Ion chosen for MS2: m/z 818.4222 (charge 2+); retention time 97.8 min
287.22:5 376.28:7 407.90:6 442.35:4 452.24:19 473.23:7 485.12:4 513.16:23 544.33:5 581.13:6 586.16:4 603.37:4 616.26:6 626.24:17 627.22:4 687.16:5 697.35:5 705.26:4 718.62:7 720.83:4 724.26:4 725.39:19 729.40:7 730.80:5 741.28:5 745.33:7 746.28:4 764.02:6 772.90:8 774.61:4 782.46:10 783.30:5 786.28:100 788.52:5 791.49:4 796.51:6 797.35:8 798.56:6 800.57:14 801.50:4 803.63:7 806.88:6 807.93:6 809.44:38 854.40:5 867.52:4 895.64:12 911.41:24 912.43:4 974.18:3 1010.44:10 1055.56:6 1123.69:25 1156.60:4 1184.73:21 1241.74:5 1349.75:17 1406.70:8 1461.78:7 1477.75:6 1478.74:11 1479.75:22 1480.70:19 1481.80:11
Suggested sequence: (+229.16)-GPELVGLC(+57.02)EGYGR 0.99
Elemental formula: C68[13C]4H115N18[15N]O22S; Precursor error: +0.6 ppm; Intensity explained: 46%; Bonds covered: 10 of 12; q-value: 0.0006; Protein match: poly(ADP-ribose) glycohydrolase (PAPYR_186, A0ABQ8V1K3); Residues: 258-270; Organism: Paratrimastix pyriformis; Neutral mass: 1634.830 Da
Peak assignments:
287.22 5 b1
376.28 7 unassigned
407.90 6 unassigned
442.35 4 unassigned
452.24 19 y4
473.23 7 unassigned
485.12 4 unassigned
513.16 23 b3
544.33 5 unassigned
581.13 6 y5
586.16 4 unassigned
603.37 4 unassigned
616.26 6 unassigned
626.24 17 b4
627.22 4 b4 iso1
687.16 5 unassigned
697.35 5 a5
705.26 4 unassigned
718.62 7 unassigned
720.83 4 unassigned
724.26 4 y6-NH3
725.39 19 b5
729.40 7 unassigned
730.80 5 unassigned
741.28 5 y6
745.33 7 unassigned
746.28 4 unassigned
764.02 6 unassigned
772.90 8 unassigned
774.61 4 unassigned
782.46 10 b6
783.30 5 b6 iso1
786.28 100 unassigned
788.52 5 unassigned
791.49 4 unassigned
796.51 6 unassigned
797.35 8 unassigned
798.56 6 unassigned
800.57 14 unassigned
801.50 4 unassigned
803.63 7 unassigned
806.88 6 unassigned
807.93 6 unassigned
809.44 38 precursor-H2O 2+
854.40 5 y7
867.52 4 a7
895.64 12 b7
911.41 24 y8
912.43 4 y8 iso1
974.18 3 unassigned
1010.44 10 y9
1055.56 6 b8
1123.69 25 y10
1156.60 4 a9
1184.73 21 b9
1241.74 5 b10
1349.75 17 y12
1406.70 8 unassigned
1461.78 7 b12
1477.75 6 unassigned
1478.74 11 unassigned
1479.75 22 unassigned
1480.70 19 unassigned
1481.80 11 unassigned

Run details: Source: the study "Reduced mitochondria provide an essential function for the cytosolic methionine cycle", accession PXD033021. The biological source of the sample is Paratrimastix pyriformis. The sample: material: cells; tmt channels: differential centrifugation subcellular fractions (LOPIT). The digestion used trypsin. Spectra were recorded on Orbitrap Fusion using CID fragmentation. MS2 resolution: low (0.5 m/z tolerance).